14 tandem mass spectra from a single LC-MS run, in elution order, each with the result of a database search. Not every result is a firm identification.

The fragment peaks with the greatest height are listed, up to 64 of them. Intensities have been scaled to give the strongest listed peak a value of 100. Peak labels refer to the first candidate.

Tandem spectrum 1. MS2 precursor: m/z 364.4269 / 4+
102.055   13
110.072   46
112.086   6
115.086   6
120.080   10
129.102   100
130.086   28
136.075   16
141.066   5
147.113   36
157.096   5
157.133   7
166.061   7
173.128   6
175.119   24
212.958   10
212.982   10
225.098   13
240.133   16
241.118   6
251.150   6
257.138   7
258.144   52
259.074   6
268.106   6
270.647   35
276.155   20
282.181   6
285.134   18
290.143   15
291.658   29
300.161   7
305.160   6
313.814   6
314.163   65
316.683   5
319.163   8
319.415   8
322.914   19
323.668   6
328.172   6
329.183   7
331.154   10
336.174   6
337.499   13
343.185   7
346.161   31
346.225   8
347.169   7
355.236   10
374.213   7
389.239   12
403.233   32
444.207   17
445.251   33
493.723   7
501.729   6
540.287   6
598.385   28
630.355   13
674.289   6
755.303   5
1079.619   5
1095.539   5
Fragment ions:
ion	m/z
y(1) +K	147.11
y(2) +E	276.16
y(3) +L	389.24
b(2) +KE	258.14
b(3) +A	329.18
b(4) +D	444.21
y(1)-H2O	129.10
y(1)-NH3	130.09
b(2)-H2O	240.13
b(2)-NH3	241.12
immonium E	102.06
First choice: KEADM[+15.9949]M[+15.9949]KEALEK
How sure: 99%
Formula: C59H103N15O23S2
Calculated mass: 1453.6793 Da
Precursor mass error: -0.5 ppm
Share of listed intensity explained: 31%
Source protein: N(G),N(G)-dimethylarginine dimethylaminohydrolase 1 (DDAH1, P56965)

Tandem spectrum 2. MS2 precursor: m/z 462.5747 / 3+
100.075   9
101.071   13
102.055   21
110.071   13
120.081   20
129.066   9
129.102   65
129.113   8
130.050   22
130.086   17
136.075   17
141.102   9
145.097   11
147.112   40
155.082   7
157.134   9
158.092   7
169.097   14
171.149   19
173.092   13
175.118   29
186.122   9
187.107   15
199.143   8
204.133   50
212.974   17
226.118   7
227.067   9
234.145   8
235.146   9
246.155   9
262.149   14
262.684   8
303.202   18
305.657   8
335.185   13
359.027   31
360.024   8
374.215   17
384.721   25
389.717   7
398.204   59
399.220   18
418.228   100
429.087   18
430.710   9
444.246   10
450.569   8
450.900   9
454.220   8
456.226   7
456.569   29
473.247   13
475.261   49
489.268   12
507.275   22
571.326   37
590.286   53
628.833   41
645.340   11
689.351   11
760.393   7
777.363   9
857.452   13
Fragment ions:
ion	m/z
y(1) +R	175.12
y(2) +A	246.16
y(3) +Q	374.22
y(4) +T	475.26
y(5) +D	590.29
y(6) +V	689.35
y(7) +A	760.39
y(8) +P	857.45
y(9)++ +R	507.28
y(10)++ +K	571.33
y(11)++ +D	628.83
b(1) +[+42.0106]-S	130.05
b(8)++	456.23
y(1)-NH3	158.09
b(2)-H2O	227.07
b(7)-H2O++	389.72
a(1)	102.06
precursor-H2O+++	456.57
immonium Q	101.07
immonium R	129.11
First choice: [+42.0106]-SDKRPAVDTQAR
How sure: 99%
Formula: C56H96N20O21
Calculated mass: 1384.7059 Da
Precursor mass error: -2.6 ppm
Share of listed intensity explained: 34%
Source protein: Stomatin (STOM, A0AAA9RSI1)

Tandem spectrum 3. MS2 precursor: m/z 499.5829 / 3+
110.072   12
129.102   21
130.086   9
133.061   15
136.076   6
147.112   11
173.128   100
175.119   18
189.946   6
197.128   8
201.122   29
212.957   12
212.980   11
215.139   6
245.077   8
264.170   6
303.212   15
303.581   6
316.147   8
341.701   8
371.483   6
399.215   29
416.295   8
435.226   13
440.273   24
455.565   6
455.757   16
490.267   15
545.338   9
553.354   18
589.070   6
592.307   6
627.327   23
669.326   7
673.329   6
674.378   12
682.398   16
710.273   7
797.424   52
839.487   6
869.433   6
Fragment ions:
ion	m/z
y(1) +R	175.12
y(2) +K	303.21
y(3) +L	416.30
y(4) +E	545.34
y(5) +E	674.38
y(10)++	627.33
b(6)	710.27
y(4)-H2O++	264.17
immonium H	110.07
First choice: DQAHEELEELKR
How sure: 99%
Formula: C62H101N19O24
Calculated mass: 1495.7267 Da
Precursor mass error: +0.1 ppm
Share of listed intensity explained: 18%
Source protein: Golgin B1 (GOLGB1, A0AAA9SMB5)

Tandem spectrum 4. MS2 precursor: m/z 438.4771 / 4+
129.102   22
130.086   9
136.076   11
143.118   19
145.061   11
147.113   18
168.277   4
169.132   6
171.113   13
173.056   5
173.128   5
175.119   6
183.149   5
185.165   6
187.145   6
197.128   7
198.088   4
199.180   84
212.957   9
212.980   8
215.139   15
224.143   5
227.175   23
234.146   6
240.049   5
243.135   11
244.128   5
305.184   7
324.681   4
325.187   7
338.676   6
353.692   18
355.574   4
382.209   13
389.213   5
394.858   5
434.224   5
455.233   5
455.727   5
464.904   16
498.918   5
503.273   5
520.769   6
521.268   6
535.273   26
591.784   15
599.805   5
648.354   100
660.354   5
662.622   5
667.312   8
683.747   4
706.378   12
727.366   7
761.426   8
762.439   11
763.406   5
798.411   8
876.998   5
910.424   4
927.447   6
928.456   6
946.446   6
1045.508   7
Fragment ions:
ion	m/z
y(1) +K	147.11
y(3) +NQ	389.21
y(5) +YD	667.31
y(8) +AAH	946.45
y(9) +V	1045.51
y(10)++ +H	591.78
y(10)+++	394.86
y(12)+++ +PL	464.90
b(2) +SG	145.06
b(7)	706.38
b(7)++	353.69
y(1)-H2O	129.10
y(1)-NH3	130.09
precursor-NH3++++	434.22
immonium Y	136.08
First choice: SGLTPLHVAAHYDNQK
How sure: 99%
Formula: C77H119N23O24
Calculated mass: 1749.8798 Da
Precursor mass error: -0.3 ppm
Share of listed intensity explained: 24%
Source protein: Ankyrin 3 (ANK3, A0AAA9RXF1)

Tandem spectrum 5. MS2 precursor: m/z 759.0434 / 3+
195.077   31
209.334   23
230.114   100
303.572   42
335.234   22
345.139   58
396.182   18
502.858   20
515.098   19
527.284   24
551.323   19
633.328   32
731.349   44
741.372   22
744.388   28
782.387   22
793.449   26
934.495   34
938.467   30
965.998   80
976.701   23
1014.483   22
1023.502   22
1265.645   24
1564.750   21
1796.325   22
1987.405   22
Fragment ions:
ion	m/z
y(4)	551.32
y(6) +EI	793.45
y(8)++ +M[+15.9949]L	527.28
y(10) +PD	1265.65
y(10)++	633.33
y(13)++ +PNS	782.39
y(17)++	966.00
y(18)++ +D	1023.50
b(2) +TQ	230.11
b(3) +D	345.14
First choice: TQDPAKAPNSPDM[+15.9949]LEIEFKK
How sure: 90%
Formula: C99H159N25O34S
Calculated mass: 2274.1202 Da
Precursor mass error: -5.2 ppm
Share of listed intensity explained: 48%
Source protein: Argininosuccinate synthase (ASS1, P14568)

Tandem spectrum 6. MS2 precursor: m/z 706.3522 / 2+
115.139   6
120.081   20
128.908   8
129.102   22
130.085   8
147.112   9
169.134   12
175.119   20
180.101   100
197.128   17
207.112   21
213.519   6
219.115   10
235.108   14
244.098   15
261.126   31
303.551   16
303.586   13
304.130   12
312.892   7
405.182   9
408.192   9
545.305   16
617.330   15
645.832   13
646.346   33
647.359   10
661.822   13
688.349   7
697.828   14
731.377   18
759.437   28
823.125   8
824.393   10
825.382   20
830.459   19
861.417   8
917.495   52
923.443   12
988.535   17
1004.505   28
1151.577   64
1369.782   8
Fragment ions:
ion	m/z
y(1) +R	175.12
y(5)	617.33
y(6) +N	731.38
y(7) +V	830.46
y(8) +S	917.50
y(9) +S	1004.51
y(10) +F	1151.58
b(2) +LM[+15.9949]	261.13
b(3) +F	408.19
b(2)-CH4SO	197.13
precursor-NH3++	697.83
immonium F	120.08
First choice: LM[+15.9949]FSSVNSNLQR
How sure: 99%
Formula: C59H98N18O20S
Calculated mass: 1410.6925 Da
Precursor mass error: -1.9 ppm
Share of listed intensity explained: 38%
Source protein: E3 ubiquitin-protein ligase MARCHF5 (MARCHF5, Q3ZC24)

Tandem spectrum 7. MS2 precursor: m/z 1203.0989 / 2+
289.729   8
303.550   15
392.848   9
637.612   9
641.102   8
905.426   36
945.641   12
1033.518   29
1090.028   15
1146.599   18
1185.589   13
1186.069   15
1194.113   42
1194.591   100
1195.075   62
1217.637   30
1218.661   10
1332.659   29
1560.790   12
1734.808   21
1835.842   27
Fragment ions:
ion	m/z
y(8)	905.43
y(9) +K	1033.52
y(10) +L	1146.60
y(11) +A	1217.64
y(12) +D	1332.66
y(14) +EV	1560.79
y(15) +C[+71.0371]	1734.81
y(16) +T	1835.84
precursor-NH3++	1194.59
First choice: QVQTLTC[+71.0371]EVDALKGTNESLER
How sure: 90%
Formula: C99H169N29O38S
Calculated mass: 2404.1904 Da
Precursor mass error: -3.0 ppm
Share of listed intensity explained: 58%
Source protein: Vimentin (VIM, P48616)

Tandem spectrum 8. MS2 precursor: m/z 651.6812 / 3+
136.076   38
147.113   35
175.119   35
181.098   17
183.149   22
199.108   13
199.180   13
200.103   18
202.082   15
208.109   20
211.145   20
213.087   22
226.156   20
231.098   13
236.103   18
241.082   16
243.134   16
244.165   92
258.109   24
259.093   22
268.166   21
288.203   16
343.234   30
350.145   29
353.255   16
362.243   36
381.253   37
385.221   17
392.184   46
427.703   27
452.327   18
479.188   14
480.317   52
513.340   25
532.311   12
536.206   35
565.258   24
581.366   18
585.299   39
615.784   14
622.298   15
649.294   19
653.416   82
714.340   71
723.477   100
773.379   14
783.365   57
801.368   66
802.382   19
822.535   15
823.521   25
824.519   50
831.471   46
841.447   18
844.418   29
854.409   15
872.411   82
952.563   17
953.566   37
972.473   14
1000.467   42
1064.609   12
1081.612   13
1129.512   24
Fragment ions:
ion	m/z
y(1) +K	147.11
y(2) +P	244.17
y(3) +V	343.23
y(5) +GL	513.34
y(7) +PI	723.48
y(7)++	362.24
y(8) +T	824.52
y(9) +E	953.57
b(9)	1000.47
b(10) +E	1129.51
b(10)++	565.26
b(11)++ +T	615.78
y(2)-H2O	226.16
internal-PIG	268.17
internal-PIGLV	480.32
First choice: RVDGEESARETPIGLVPK
How sure: 90%
Formula: C83H141N25O29
Calculated mass: 1952.0327 Da
Precursor mass error: -5.6 ppm
Share of listed intensity explained: 32%
Source protein: Phosphoenolpyruvate carboxykinase (PEPCK-M, Q8HYZ3)

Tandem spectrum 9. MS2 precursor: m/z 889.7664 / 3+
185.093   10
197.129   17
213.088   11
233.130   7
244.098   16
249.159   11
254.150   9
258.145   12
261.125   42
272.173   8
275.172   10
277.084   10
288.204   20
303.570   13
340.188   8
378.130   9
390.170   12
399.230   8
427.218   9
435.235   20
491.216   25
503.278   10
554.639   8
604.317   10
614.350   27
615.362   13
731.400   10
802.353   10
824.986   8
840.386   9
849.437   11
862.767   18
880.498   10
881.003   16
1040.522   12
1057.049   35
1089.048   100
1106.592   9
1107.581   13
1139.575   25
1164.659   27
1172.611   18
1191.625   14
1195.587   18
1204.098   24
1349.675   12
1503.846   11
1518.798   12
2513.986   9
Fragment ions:
ion	m/z
y(4)	503.28
y(6) +VE	731.40
y(10)	1191.63
y(18)++	1040.52
y(19)++ +P	1089.05
y(20)++ +T	1139.58
y(21)++ +E	1204.10
b(2) +LM[+15.9949]	261.13
b(3) +E	390.17
b(4) +T	491.22
y(19)-CH4SO++	1057.05
y(21)-NH3++	1195.59
b(2)-CH4SO	197.13
b(4)-CH4SO	427.22
a(2)	233.13
First choice: LM[+15.9949]ETPANEM[+15.9949]TPTKFAEIVEENLK
How sure: 90%
Formula: C115H187N27O41S2
Calculated mass: 2666.2819 Da
Precursor mass error: -1.7 ppm
Share of listed intensity explained: 46%
Source protein: Cytosol aminopeptidase (LAP3, P00727)

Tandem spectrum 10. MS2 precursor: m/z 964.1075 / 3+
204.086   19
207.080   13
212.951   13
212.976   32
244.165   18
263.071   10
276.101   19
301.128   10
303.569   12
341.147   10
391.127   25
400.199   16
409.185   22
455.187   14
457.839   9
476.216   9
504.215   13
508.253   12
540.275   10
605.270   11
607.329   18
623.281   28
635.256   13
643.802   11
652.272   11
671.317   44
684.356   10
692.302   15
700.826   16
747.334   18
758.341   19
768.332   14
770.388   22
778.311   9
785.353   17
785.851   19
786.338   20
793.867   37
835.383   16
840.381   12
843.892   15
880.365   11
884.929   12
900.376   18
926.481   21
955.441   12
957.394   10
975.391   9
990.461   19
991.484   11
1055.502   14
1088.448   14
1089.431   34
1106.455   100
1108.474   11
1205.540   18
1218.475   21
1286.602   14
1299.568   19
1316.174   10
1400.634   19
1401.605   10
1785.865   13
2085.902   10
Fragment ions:
ion	m/z
y(2) +GM	207.08
y(6)	652.27
y(10)	880.37
y(12) +PE	1106.46
y(13) +V	1205.54
b(2) +TC[+71.0371]	276.10
b(3) +D	391.13
b(4) +I	504.22
b(6) +KD	747.33
b(11)	1286.60
b(11)++	643.80
b(12) +N	1400.63
b(12)++	700.83
b(13)++ +W	793.87
y(6)-NH3	635.26
y(12)-H2O	1088.45
y(12)-NH3	1089.43
b(12)-NH3++	692.30
b(13)-NH3++	785.35
a(4)	476.22
internal-PEGG	341.15
internal-NWV	400.20
internal-PEGGGG	455.19
internal-PSQNI	540.28
b(13)-NH3++ 13C	785.85
First choice: TC[+71.0371]DIKDPSQNINWVVPEGGGGPAYNGM
How sure: 90%
Formula: C124H188N34O42S2
Calculated mass: 2889.3062 Da
Precursor mass error: -1.9 ppm
Share of listed intensity explained: 44%
Source protein: Electron transfer flavoprotein-ubiquinone oxidoreductase, mitochondrial (ETFDH, Q2KIG0)

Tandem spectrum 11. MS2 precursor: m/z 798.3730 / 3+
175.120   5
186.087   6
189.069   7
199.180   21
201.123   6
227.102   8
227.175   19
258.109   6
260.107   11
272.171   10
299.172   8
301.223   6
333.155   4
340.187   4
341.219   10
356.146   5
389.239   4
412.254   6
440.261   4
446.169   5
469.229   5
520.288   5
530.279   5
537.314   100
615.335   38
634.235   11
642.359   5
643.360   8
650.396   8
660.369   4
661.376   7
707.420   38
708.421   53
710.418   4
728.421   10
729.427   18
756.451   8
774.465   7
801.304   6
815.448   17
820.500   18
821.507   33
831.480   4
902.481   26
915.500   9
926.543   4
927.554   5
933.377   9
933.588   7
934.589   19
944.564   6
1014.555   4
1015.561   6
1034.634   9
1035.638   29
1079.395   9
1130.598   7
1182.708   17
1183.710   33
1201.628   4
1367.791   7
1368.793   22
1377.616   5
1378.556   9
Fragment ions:
ion	m/z
y(3) +IEK	389.24
y(5) +PE	615.34
y(6) +L	728.42
y(7) +S	815.45
y(8) +S	902.48
y(9) +L	1015.56
y(10) +D	1130.60
y(11) +A	1201.63
b(2) +GM	189.07
b(3) +A	260.11
b(5) +AD	446.17
b(8) +PEE	801.30
b(10) +YD	1079.40
b(13) +LAD	1378.56
internal-AAD	258.11
internal-LPE	340.19
internal-PEE	356.15
internal-PEIE	469.23
internal-PEEYD	634.24
First choice: GMAADPEEYDLADLSSLPEIEK
How sure: 99%
Formula: C103H161N23O40S
Calculated mass: 2392.0992 Da
Precursor mass error: -0.8 ppm
Share of listed intensity explained: 23%
Source protein: NADPH--cytochrome P450 reductase (POR, Q3SYT8)
Probably mixed in: LLGQFTLIGIPPAPR (2+), giving y(1) 175.12, b(2) 227.18, y(2) 272.17, b(4) 412.25, y(4) 440.26, y(5) 537.31, y(6) 650.40, b(6) 660.37, y(7) 707.42, y(8) 820.50, y(9) 933.59, y(10) 1034.63

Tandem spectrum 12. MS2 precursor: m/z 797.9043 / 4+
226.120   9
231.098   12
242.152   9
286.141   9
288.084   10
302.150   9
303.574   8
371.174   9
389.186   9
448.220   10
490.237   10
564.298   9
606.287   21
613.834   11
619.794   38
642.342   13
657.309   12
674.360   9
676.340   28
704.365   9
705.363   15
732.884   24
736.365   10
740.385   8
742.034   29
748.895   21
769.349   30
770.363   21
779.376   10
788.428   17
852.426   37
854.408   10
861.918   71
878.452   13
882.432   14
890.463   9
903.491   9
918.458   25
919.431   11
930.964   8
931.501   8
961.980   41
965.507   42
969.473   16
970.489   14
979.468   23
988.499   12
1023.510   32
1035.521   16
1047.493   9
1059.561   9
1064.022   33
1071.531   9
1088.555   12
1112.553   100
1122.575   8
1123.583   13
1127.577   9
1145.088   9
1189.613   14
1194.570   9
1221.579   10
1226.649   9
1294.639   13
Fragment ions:
ion	m/z
y(9)++	619.79
y(10)++ +L	676.34
y(11)++ +L	732.88
y(13)++ +EE	861.92
y(14)++ +I	918.46
y(15)++ +S	961.98
y(16)++ +F	1035.52
y(17)++ +G	1064.02
y(18)++ +P	1112.55
y(18)+++	742.03
b(5)	606.29
b(6) +V	705.36
b(7) +F	852.43
b(8) +I	965.51
b(15)-NH3++	854.41
internal-PGF	302.15
internal-PGFS	389.19
First choice: YKGQEVFIPGFSIEELLPERPEEYYR
How sure: 90%
Formula: C149H218N34O44
Calculated mass: 3187.5866 Da
Precursor mass error: +0.5 ppm
Share of listed intensity explained: 49%
Source protein: Carbonic anhydrase (CA12, F1MPL2)

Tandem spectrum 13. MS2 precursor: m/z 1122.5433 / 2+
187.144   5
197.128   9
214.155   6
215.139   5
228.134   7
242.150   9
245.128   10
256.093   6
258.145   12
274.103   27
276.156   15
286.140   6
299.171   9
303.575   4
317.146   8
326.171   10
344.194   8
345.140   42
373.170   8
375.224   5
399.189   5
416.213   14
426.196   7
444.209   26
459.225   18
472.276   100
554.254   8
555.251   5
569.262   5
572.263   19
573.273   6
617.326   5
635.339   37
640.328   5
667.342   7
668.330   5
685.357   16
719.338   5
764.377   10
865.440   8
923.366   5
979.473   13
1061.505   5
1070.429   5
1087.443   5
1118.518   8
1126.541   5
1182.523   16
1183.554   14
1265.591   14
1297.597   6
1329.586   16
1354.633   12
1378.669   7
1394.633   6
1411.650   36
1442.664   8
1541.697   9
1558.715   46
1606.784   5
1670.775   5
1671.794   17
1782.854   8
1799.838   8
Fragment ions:
ion	m/z
y(11)	1182.52
y(12) +F	1329.59
y(13) +L	1442.66
y(15) +DI	1670.78
y(10)-CH4SO	1061.51
y(10)-H2O++	554.25
y(11)-CH4SO	1118.52
y(12)-CH4SO	1265.59
y(13)-CH4SO	1378.67
y(15)-CH4SO	1606.78
First choice: VMPFVDILFGNEM[+15.9949]EAAAFAR
How sure: 60%

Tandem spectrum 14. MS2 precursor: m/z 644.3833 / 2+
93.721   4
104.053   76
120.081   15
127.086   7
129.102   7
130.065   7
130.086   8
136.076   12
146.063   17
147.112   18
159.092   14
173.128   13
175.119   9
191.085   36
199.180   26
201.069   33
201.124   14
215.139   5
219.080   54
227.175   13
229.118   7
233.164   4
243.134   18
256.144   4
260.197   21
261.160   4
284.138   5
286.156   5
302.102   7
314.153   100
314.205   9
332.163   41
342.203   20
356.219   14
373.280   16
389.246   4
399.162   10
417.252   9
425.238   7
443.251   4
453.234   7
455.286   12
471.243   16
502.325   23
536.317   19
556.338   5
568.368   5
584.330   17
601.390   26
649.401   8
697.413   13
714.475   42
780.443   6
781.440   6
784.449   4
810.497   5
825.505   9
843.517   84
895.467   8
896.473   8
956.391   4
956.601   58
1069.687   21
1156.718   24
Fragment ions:
ion	m/z
y(1) +K	147.11
y(2) +L	260.20
y(3) +I	373.28
y(4) +E	502.33
y(5) +V	601.39
y(6) +L	714.48
y(7) +E	843.52
y(8) +L	956.60
y(9) +L	1069.69
y(10) +S	1156.72
b(2) +MS	219.08
b(3) +L	332.16
y(1)-H2O	129.10
y(1)-NH3	130.09
y(7)-H2O	825.51
b(2)-H2O	201.07
b(3)-H2O	314.15
a(2)	191.09
internal-SL-CO	173.13
internal-LL-CO	199.18
internal-SL	201.12
internal-LE-CO	215.14
internal-LL	227.18
internal-VE	229.12
internal-LE	243.13
internal-SLL	314.21
internal-ELV	342.20
internal-LLE	356.22
internal-SLLE	443.25
internal-LELV	455.29
internal-ELVE	471.24
immonium M	104.05
First choice: MSLLELVEILK
How sure: 99%
Formula: C59H106N12O17S
Calculated mass: 1286.7520 Da
Precursor mass error: +0.1 ppm
Share of listed intensity explained: 77%
Source protein: Unconventional myosin-Ic (MYO1C, Q27966)
Probably mixed in: VWDEGYPWDMLFITR (3+), giving y(1) 175.12, b(2) 286.16, y(4) 536.32, y(5) 649.40, y(6) 780.44, y(7) 895.47

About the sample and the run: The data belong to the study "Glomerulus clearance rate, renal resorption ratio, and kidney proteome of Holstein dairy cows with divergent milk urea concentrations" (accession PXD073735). Species sampled: Bos taurus. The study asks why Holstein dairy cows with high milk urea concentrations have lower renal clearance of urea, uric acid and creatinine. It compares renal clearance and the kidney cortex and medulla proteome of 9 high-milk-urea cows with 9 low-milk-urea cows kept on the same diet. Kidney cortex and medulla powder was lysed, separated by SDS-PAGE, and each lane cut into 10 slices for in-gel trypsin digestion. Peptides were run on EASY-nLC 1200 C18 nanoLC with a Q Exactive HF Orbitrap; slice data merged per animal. Recorded for this sample: strain: German Holstein; material: kidney cortex and medulla; medium: total mixed ration, 15% crude protein. Proteins were subjected to digestion with trypsin. Note that the instrument was Q Exactive HF.